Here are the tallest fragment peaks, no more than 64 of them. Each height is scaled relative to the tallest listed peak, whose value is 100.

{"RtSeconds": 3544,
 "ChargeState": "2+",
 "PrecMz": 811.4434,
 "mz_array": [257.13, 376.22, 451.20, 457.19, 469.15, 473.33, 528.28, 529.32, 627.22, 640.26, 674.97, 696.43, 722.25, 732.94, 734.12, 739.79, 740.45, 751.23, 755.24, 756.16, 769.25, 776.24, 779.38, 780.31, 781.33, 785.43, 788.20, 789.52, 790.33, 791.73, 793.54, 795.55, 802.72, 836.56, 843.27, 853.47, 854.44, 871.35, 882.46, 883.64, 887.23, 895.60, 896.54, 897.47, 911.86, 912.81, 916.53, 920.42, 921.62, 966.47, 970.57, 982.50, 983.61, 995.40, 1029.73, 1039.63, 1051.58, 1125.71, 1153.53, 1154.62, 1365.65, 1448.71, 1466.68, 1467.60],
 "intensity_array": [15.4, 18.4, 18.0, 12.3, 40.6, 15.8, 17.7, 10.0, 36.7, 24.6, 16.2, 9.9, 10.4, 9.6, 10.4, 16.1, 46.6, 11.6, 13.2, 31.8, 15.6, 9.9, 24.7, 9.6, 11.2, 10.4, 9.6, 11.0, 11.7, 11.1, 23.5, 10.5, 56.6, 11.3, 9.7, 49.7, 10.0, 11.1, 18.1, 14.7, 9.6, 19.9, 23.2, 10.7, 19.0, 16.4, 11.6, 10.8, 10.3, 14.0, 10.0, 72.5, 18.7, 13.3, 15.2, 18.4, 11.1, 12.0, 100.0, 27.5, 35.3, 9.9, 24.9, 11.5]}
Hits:
* (+229.16)-AINVLLEGNPDTH (prob. 99%)
Mods: a TMT 6/10/11-plex tag on the N-terminus; Elemental formula: C68[13C]4H117N18[15N]O23; Calculated mass: 1620.8674 Da; Error: +3.0 ppm; Bond coverage: 9 of 12; Protein match: Ubiquitin-associated protein 2-like (UBAP2L, Q14157); Observed mass: 1620.872 Da; Peptide ends: one end was not made by the enzyme; Order not fixed by the main ion series: A1-N3, P10-D11
Ion assignments: 257.13 y2; 469.15 y4; 528.28 b3; 627.22 b4; 640.26 y6; 740.45 b5; 751.23 y7-H2O; 769.25 y7; 802.72 precursor-H2O^2; 836.56 b6-NH3; 853.47 b6; 854.44 b6 M+1; 882.46 y8; 982.50 b7; 983.61 b7 M+1; 995.40 y9; 1039.63 b8; 1153.53 b9; 1154.62 b9 M+1; 1365.65 b11; 1448.71 b12-H2O; 1466.68 b12; 1467.60 b12 M+1

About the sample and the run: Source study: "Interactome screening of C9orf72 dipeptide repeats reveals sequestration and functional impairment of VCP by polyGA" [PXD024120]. Organism(s): Homo sapiens. The digesting enzyme was trypsin. Note that the data were acquired on Orbitrap Fusion Lumos with CID fragmentation. Fragment tolerance: 0.5 m/z.